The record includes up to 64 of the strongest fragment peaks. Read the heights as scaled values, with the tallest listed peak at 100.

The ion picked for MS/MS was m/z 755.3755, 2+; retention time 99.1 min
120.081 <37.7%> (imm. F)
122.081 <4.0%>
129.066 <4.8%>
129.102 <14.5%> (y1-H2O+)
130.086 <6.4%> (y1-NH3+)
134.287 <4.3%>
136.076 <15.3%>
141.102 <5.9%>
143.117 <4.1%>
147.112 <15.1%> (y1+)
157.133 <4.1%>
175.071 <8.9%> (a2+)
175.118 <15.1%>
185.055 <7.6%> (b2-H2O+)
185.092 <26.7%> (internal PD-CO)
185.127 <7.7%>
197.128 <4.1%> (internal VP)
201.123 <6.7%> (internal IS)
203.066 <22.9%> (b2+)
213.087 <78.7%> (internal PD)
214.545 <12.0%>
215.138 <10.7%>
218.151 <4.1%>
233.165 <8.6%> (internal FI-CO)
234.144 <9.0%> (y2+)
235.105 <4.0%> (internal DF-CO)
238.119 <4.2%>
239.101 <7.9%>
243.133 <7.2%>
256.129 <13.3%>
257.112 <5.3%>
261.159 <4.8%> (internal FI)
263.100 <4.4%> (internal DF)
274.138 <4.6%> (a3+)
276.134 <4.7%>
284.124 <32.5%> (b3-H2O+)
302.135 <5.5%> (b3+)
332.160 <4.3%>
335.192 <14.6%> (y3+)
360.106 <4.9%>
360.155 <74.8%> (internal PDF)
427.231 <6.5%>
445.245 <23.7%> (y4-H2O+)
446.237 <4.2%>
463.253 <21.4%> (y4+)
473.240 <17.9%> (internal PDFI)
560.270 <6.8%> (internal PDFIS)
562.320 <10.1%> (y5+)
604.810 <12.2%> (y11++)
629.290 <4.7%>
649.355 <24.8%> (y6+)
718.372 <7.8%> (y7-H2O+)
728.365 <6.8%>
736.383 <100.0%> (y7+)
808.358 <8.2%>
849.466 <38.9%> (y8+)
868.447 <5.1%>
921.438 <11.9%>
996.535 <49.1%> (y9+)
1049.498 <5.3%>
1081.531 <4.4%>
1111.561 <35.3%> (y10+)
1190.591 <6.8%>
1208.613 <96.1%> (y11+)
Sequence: N[+0.9840]SVPDFISSVQTSK
Conf.: firm
Molecular formula: C65H104N16O25
Intensity explained: 80%
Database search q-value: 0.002
Measured neutral mass: 1508.736 Da
Residues the ladder does not order: N1-S2

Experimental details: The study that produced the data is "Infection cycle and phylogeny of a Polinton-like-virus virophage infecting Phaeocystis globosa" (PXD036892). Cleavage enzyme: trypsin. Tandem mass spectra were obtained by HCD.